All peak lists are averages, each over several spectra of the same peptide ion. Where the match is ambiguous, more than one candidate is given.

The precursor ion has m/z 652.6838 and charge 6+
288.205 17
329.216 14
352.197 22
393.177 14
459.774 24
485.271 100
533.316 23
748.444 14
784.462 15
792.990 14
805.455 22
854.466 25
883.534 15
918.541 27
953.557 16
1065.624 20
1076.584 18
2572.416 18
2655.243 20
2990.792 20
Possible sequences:
#1 KHQIAAVGLFLGDGDSVKVTQLDEELGHVGLAQPGSPK	60%
Explained peaks: 329.216 = int. KVT | 459.774 = b9++ | 485.271 = y5 | 533.316 = b10++ | 748.444 = b7 | 805.455 = b8 | 854.466 = y9 | 918.541 = b9 | 953.557 = y10 | 1065.624 = b10 | 1076.584 = b31+++

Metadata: The sample was sourced from Escherichia coli. Peptides were fragmented with HCD.